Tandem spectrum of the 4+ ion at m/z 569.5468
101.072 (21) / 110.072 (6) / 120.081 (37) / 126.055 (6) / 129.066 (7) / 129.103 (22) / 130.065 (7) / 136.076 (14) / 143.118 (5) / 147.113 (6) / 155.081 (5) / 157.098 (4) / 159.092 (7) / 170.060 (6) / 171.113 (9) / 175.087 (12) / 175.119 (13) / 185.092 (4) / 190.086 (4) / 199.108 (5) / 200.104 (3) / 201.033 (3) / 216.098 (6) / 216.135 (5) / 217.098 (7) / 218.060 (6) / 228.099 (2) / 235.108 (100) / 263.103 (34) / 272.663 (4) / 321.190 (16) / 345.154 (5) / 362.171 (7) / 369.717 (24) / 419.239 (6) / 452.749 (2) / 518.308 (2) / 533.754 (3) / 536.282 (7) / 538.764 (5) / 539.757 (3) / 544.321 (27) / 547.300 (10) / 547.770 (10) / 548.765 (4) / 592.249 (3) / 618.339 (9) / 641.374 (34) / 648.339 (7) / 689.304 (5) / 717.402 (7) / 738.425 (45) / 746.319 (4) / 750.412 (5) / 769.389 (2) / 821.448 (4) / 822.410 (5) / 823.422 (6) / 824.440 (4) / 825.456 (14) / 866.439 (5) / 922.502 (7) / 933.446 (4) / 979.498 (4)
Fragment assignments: 175.12 = y1 +R, 544.32 = y5, 272.66 = y5++, 641.37 = y6 +P, 321.19 = y6++, 738.43 = y7 +P, 369.72 = y7++, 825.46 = y8 +S, 648.34 = y13++, 263.10 = b2 +DF, 362.17 = b3 +V, 979.50 = b9, 235.11 = a2, 143.12 = internal-VA-CO, 155.08 = internal-PG, 157.10 = internal-SP-CO, 171.11 = internal-VA, 185.09 = internal-SP, 199.11 = internal-PT, 200.10 = internal-AQ, 216.10 = internal-SQ, 216.14 = internal-SK, 419.24 = internal-APHL, 547.30 = internal-PHLAQ, 101.07 = immonium Q, 110.07 = immonium H, 120.08 = immonium F
Likeliest peptide: DFVAPHLAQPTGSQSPPPGSKR as its M+1 isotope
Chance of being right: 90%
Chemical formula: C100H156N30O31
Matched intensity: 67%
Bond coverage: 8 of 21
Observed mass: 2274.158 Da (M+1 peak)
Residues the ladder does not order: D1-F2, A4-Q9, P10-Q14, P18-K21

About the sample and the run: Biological source: Homo sapiens. Peptides were generated by digestion with trypsin. Fragmentation | HCD.